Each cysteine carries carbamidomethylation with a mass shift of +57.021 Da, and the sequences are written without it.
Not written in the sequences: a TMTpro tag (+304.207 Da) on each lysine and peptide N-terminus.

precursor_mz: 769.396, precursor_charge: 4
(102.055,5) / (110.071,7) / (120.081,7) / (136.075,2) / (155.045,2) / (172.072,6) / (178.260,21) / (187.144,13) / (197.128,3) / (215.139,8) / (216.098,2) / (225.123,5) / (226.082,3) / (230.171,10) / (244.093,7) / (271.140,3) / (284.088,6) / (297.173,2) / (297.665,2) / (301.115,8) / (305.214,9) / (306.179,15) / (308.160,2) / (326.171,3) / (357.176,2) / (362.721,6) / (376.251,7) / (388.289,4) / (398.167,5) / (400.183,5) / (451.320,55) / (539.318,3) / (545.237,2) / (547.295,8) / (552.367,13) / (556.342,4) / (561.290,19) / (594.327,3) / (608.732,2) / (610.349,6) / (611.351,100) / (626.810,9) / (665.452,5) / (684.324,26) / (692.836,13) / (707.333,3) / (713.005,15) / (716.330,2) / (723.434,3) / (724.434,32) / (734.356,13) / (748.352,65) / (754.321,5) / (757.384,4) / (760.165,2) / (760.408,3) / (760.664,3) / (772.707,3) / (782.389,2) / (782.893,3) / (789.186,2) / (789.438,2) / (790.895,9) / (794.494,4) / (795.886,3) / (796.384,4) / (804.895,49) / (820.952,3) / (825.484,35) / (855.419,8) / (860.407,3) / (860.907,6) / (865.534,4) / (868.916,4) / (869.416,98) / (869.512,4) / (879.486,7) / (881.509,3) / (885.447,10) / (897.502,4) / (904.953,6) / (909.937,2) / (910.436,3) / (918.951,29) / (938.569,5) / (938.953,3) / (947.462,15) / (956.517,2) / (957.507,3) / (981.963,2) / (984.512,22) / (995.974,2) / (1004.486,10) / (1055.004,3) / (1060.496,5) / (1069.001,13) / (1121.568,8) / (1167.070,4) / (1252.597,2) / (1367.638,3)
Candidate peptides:
#1 AYW[Dioxidation]QVHMDQLEVGNELTLCK (prob. 0.90)
Modified residues: dioxidation on W3
Elemental formula: C123[13C]14H214N30[15N]4O41S2
Theoretical neutral mass: 3073.5498 Da
Explained intensity: 75%
Precursor neutral mass: 3073.555 Da
Peak annotations: 451.320 y1+; 611.351 y2+; 306.179 y2++; 724.434 y3+; 362.721 y3++; 825.484 y4+; 938.569 y5+; 376.251 b1+; 539.318 b2+; 757.384 b3+; 885.447 b4+; 984.512 b5+; 1121.568 b6+; 561.290 b6++; 626.810 b7++; 1367.638 b8+; 684.324 b8++; 748.352 b9++; 804.895 b10++; 869.416 b11++; 918.951 b12++; 947.462 b13++; 1004.486 b14++; 1069.001 b15++; 594.327 y2-NH3+; 297.665 y2-NH3++; 795.886 b10-H2O++; 796.384 b10-NH3++; 860.407 b11-H2O++; 860.907 b11-NH3++; 909.937 b12-H2O++; 910.436 b12-NH3++; 938.953 b13-NH3++; 995.974 b14-NH3++; 1060.496 b15-NH3++; 1167.070 b17-H2O++; 956.517 a5+; 172.072 int. GN; 187.144 int. LT-CO; 197.128 int. LT-H2O; 215.139 int. LT; 216.098 int. DQ-CO; 244.093 int. DQ; 271.140 int. VGN; 301.115 int. GNE; 357.176 int. DQL; 400.183 int. EVGN; 102.055 Imm-E; 110.071 Imm-H; 136.075 Imm-Y; 305.214 whole tag

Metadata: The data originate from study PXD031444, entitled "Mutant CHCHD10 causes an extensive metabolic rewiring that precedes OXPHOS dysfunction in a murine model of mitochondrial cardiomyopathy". Biological source: Mus musculus. Sample conditions: material: heart. Proteins were cut into peptides with trypsin. Tandem mass spectra were obtained on Orbitrap Fusion Lumos by means of HCD fragmentation.